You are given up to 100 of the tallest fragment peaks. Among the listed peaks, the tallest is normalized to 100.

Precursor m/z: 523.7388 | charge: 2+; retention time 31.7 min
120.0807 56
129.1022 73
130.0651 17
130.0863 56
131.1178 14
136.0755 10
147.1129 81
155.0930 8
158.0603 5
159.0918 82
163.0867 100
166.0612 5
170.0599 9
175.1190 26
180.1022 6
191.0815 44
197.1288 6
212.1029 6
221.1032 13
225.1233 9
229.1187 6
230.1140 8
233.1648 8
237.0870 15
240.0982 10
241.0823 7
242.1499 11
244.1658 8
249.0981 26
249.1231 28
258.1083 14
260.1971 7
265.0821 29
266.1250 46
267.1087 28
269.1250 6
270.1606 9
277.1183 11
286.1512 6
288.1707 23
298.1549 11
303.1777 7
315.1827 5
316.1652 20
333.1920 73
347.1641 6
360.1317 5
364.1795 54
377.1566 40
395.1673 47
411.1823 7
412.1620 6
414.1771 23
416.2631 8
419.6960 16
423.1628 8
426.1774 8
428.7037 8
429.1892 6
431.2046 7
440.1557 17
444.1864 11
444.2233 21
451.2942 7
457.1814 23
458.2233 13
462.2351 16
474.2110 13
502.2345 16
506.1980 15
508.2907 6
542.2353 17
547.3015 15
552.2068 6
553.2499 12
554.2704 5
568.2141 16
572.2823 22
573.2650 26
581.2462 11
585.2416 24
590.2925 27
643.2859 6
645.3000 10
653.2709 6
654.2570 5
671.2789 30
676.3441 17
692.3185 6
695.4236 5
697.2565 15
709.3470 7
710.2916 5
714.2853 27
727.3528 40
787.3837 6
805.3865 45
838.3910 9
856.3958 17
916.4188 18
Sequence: (carb)-FEHQEWK (prob. 99%)
Molecular formula: C48H63N13O14; Share of listed intensity explained: 63%; Cleavages seen: 6 of 6; Species: Homo sapiens; Observed mass: 1045.463 Da; Order not shown by the fragments: none
Fragment matches: 147.1129: y1, 333.1920: y2, 462.2351: y3, 590.2925: y4, 727.3528: y5, 364.1795: y5++, 856.3958: y6, 428.7037: y6++, 191.0815: b1, 457.1814: b3, 585.2416: b4, 714.2853: b5, 129.1022: y1-H2O, 130.0863: y1-NH3, 315.1827: y2-H2O, 316.1652: y2-NH3, 444.2233: y3-H2O, 572.2823: y4-H2O, 573.2650: y4-NH3, 709.3470: y5-H2O, 838.3910: y6-H2O, 419.6960: y6-H2O++, 568.2141: b4-NH3, 697.2565: b5-NH3, 163.0867: a1, 429.1892: a3, 230.1140: int. QE-CO, 240.0982: int. QE-H2O, 249.0981: int. EH-H2O, 258.1083: int. QE, 266.1250: int. HQ, 267.1087: int. EH, 377.1566: int. EHQ-H2O, 395.1673: int. EHQ, 426.1774: int. QEW-H2O, 444.1864: int. QEW, 581.2462: int. HQEW, 120.0807: imm. F, 159.0918: imm. W

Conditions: Sample source (organism): Homo sapiens. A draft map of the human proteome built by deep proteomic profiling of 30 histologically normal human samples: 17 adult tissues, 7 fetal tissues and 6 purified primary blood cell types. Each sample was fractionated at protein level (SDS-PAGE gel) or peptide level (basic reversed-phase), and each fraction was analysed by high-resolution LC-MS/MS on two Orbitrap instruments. Recorded for this sample: clinical group: histologically normal; time: adult; material: monocytes; extract: basic reversed-phase peptide fractionation; method: basic reversed-phase fractionation, LTQ Orbitrap Elite; fraction: 24. The peptides come from proteins digested with trypsin. Fragmentation: HCD.